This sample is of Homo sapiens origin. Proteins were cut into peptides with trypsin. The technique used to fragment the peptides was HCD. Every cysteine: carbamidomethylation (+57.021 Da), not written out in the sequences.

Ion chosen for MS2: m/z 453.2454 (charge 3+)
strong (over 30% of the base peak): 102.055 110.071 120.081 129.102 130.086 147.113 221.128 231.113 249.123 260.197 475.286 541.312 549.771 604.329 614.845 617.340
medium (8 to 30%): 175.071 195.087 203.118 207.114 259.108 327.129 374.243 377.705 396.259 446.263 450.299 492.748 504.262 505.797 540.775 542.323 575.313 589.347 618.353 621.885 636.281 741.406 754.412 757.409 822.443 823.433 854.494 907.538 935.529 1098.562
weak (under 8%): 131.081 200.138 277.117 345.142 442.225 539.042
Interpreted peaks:
| m/z | ion |
|---|---|
| 147.113 | y1 +K |
| 260.197 | y2 +L |
| 374.243 | y3 +N |
| 475.286 | y4 +T |
| 604.329 | y5 +E |
| 505.797 | y8²⁺ +RIH |
| 541.312 | y9²⁺ +A |
| 614.845 | y10²⁺ +F |
| 277.117 | b2 +[+42.0106]-SF |
| 504.262 | b4 +AR |
| 617.340 | b5 +I |
| 754.412 | b6 +H |
| 377.705 | b6²⁺ |
| 442.225 | b7²⁺ +E |
| 492.748 | b8²⁺ +T |
| 549.771 | b9²⁺ +N |
| 129.102 | y1-H2O |
| 130.086 | y1-NH3 |
| 259.108 | b2-H2O |
| 540.775 | b9-H2O²⁺ |
| 102.055 | a1 |
| 249.123 | a2 |
| 589.347 | a5 |
| 327.129 | int ETN-H2O |
| 345.142 | int ETN |
| 110.071 | imm(H) |
| 120.081 | imm(F) |
Candidates:
1. [+42.0106]-SFARIHETNLK, 99%
Formula: C60H96N18O18; Monoisotopic mass: 1356.7150 Da; Precursor error: -0.5 ppm; Share of listed intensity explained: 77%; Bond coverage: 10 of 10; Protein: Aconitate hydratase, mitochondrial (ACO2, Q99798); Protein's organism: Homo sapiens; Observed mass: 1356.714 Da; Residues the ladder does not order: none